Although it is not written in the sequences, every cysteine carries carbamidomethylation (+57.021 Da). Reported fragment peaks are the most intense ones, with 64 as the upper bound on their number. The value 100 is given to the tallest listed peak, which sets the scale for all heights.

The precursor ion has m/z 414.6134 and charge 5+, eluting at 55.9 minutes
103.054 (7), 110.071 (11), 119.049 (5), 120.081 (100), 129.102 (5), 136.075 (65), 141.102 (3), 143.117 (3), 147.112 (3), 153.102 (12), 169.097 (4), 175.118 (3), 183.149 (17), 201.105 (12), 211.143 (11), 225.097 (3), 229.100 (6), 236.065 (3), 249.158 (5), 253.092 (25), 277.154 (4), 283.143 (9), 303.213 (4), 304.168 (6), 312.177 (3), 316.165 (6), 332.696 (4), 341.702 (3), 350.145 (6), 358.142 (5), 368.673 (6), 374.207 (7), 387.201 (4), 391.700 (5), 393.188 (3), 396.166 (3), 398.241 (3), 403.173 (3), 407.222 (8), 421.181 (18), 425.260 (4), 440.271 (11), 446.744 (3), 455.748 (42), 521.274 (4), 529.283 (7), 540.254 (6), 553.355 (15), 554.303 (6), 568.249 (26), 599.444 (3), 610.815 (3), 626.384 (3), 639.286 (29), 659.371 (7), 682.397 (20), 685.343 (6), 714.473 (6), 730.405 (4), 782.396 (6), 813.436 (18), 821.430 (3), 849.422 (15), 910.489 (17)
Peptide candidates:
#1 DHPAFAPLYFPMELHRK - confident, 99%
PTMs: none; Elemental formula: C98H141N25O23S; Error: -2.3 ppm; Explained intensity: 85%; Source protein: Heme oxygenase 2 (HMOX2, P30519); Location: 90-106; Taxon: Homo sapiens; Neutral mass: 2068.031 Da; Stretches of unproven order: D1-H2
Ions assigned:
110.071  H immonium
120.081  F immonium
129.102  y1-H2O
136.075  Y immonium
141.102  int. PA-CO
147.112  y1
169.097  int. PA
183.149  int. PL-CO
201.105  int. PM-CO
211.143  int. PL
225.097  a2
229.100  int. PM
249.158  int. LY-CO
253.092  b2
277.154  int. LY
303.213  y2
304.168  y7 3+
316.165  int. PAF
332.696  y5-H2O 2+
341.702  y5 2+
350.145  b3
358.142  int. PME
368.673  b7 2+
374.207  int. PLY
387.201  int. PAFA
393.188  a4
403.173  b4-H2O
407.222  y6 2+
421.181  b4
440.271  y3
446.744  y7-H2O 2+
455.748  y7 2+
521.274  int. PLYF
529.283  y8 2+
540.254  a5
553.355  y4
568.249  b5
610.815  y9 2+
639.286  b6
682.397  y5
813.436  y6
821.430  a8
849.422  b8
910.489  y7

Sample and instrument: The material is from Homo sapiens. Sample conditions: strain: HEK293; material: cells; extract: total proteome; method: SILAC labelling; fraction: 06. Proteolytic enzyme: trypsin. Fragmentation method: HCD.